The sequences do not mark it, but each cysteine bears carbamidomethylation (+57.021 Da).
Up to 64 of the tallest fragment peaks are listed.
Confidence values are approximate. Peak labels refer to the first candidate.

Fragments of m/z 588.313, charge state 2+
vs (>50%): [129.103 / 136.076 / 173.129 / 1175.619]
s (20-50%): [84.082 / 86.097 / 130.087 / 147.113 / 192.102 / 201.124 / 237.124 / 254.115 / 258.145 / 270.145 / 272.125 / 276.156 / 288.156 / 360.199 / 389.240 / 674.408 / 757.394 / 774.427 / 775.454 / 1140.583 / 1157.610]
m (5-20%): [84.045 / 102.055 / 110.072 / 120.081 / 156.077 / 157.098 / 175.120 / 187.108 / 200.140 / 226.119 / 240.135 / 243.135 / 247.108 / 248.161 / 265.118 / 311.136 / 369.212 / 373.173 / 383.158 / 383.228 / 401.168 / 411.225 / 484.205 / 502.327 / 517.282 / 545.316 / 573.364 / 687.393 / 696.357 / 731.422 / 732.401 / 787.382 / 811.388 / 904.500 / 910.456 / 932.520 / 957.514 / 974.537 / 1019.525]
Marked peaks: 84.045 E-H2O immonium, 84.082 K-NH3 immonium, 86.097 L/I immonium, 102.055 E immonium, 129.103 a1+, 130.087 y1-NH3+, 147.113 y1+, 157.098 b1+, 254.115 b2-H2O+, 258.145 y2-H2O+, 272.125 b2+, 276.156 y2+, 373.173 a3+, 383.158 b3-H2O+, 389.240 y3+, 401.168 b3+, 484.205 b4-H2O+, 502.327 y4+, 573.364 y5+, 674.408 y6+, 775.454 y7+, 787.382 b7+, 904.500 y8+, 1019.525 y9+, 1175.619 p+
First choice: (fo)-KDETTALLEK, probability 0.90
Modified residues: formylation on the N-terminus
Molecular formula: C50H86N12O20
Monoisotopic mass: 1174.6081 Da
Intensity explained: 49%
Backbone bonds with an ion: 9 of 9
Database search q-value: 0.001
Precursor neutral mass: 1174.611 Da
Residues whose order the peaks leave open: none

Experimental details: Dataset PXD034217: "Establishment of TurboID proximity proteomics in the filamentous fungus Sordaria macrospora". Source species: Sordaria macrospora. Proteins were proteolysed with trypsin. The spectra were recorded on Q Exactive HF. Peaks come from MaxQuant's processed lists, in which most multiply charged fragments are given as 1+.